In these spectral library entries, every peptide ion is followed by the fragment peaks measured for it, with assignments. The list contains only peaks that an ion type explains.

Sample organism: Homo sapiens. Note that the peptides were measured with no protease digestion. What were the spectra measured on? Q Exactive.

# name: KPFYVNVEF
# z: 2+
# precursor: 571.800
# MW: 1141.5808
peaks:
136.076: 457 [imm(Y)]
166.087: 654 [y1]
226.155: 72 [b2]
277.118: 449 [y2-H2O]
318.182: 117 [b5++]
343.163: 67 [internal-NVE]
373.225: 63 [b3]
377.182: 61 [internal-YVN]
408.190: 178 [internal-PFY]
536.283: 260 [b4]
621.304: 71 [internal-PFYVN]
635.357: 312 [b5]
720.376: 87 [internal-PFYVNV]
732.374: 225 [b6-NH3]
749.399: 1000 [b6]
831.444: 96 [b7-NH3]
848.468: 985 [b7]
977.511: 449 [b8]
$$$$
Probability correct: 99%

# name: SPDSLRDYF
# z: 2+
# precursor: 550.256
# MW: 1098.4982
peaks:
136.076: 251 [imm(Y)]
157.097: 221 [a2]
166.086: 113 [y1]
185.092: 179 [b2]
213.087: 93 [internal-PD]
282.110: 37 [b3-H2O]
300.120: 89 [b3]
497.738: 85 [y8-H2O++]
600.278: 55 [y4]
684.333: 66 [internal-PDSLRD]
713.363: 160 [y5]
771.363: 190 [b7]
800.391: 436 [y6]
897.405: 280 [y7-H2O]
906.429: 215 [a8]
915.420: 1000 [y7]
934.431: 44 [b8]
1012.477: 790 [y8]
$$$$
Probability correct: 99%

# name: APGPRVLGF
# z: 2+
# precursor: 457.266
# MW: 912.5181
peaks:
127.086: 12 [internal-PG-CO]
141.102: 102 [a2]
155.081: 29 [internal-PG]
166.086: 127 [y1]
169.097: 58 [b2]
223.107: 115 [y2]
226.118: 14 [b3]
507.304: 20 [internal-PGPRV]
523.335: 41 [internal-PRVLG]
550.344: 36 [a6]
578.344: 26 [b6]
591.358: 14 [y5]
620.387: 123 [internal-PGPRVL]
663.427: 115 [a7]
688.413: 224 [y6]
691.424: 113 [b7]
720.447: 24 [a8]
745.434: 794 [y7]
748.444: 140 [b8]
842.487: 1000 [y8]
$$$$
Probability correct: 99%

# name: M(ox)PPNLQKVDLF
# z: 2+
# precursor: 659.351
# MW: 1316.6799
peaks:
120.079: 736 [imm(F)]
166.087: 545 [y1]
181.097: 587 [b2-CH4SO]
217.101: 923 [a2]
245.097: 247 [b2]
279.171: 336 [y2]
453.247: 385 [internal-PNLQ]
520.264: 317 [b9++]
537.301: 211 [y9++]
569.283: 272 [b5]
621.359: 500 [y5]
633.334: 266 [b6-CH4SO]
697.331: 283 [b6]
749.415: 250 [y6]
906.483: 290 [b8-H2O]
976.541: 342 [y8]
1039.522: 234 [b9]
1073.608: 949 [y9]
1170.655: 1000 [y10]
$$$$
Probability correct: 99%

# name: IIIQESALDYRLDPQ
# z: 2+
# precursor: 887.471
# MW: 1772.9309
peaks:
199.180: 357 [a2]
227.175: 764 [b2]
242.151: 199 [internal-IQ]
244.130: 556 [y2]
258.110: 87 [internal-QE]
340.260: 83 [b3]
359.155: 93 [y3]
371.194: 95 [internal-IQE]
468.318: 66 [b4]
548.285: 131 [internal-LDYR]
628.339: 128 [y5]
708.835: 73 [y12-H2O++]
755.424: 107 [b7]
791.405: 687 [y6]
906.424: 558 [y7]
1019.517: 352 [y8]
1090.548: 360 [y9]
1177.588: 1000 [y10]
1288.619: 171 [y11-H2O]
1306.635: 477 [y11]
1417.675: 149 [y12-NH3]
1434.690: 629 [y12]
1530.803: 833 [b13]
1547.761: 291 [y13]
$$$$
Probability correct: 99%